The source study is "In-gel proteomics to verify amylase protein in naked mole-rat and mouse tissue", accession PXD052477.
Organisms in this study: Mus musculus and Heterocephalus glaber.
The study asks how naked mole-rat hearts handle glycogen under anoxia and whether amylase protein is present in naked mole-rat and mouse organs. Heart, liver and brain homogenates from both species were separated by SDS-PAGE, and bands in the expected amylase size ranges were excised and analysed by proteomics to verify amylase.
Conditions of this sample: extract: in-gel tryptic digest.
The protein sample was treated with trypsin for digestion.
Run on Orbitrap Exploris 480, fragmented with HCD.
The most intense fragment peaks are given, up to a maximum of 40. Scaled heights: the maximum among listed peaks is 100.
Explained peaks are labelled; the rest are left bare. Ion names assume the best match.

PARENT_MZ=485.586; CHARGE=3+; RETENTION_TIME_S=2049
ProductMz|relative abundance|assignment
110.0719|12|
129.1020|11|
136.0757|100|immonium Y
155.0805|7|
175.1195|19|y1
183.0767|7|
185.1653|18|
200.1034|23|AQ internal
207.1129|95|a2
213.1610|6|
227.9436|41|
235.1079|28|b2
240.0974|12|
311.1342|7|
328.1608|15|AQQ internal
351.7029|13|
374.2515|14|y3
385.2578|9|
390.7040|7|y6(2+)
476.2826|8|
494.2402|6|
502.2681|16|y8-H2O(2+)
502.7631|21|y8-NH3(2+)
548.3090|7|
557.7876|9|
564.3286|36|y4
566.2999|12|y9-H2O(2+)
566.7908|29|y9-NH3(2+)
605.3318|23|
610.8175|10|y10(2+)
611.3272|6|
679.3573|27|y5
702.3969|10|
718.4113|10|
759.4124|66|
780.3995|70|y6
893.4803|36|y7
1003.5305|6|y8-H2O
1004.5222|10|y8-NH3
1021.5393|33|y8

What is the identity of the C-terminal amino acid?
Arginine [R].

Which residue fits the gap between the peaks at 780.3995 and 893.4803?
A difference of 113.0808 is observed; it matches leucine or isoleucine (L/I), residue mass 113.0841.

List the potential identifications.
AYAQQLTDW(kyn)AKR
P(correct): 90%

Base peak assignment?
Assignment for m/z 136.0757: immonium Y, i.e. the immonium ion of tyrosine.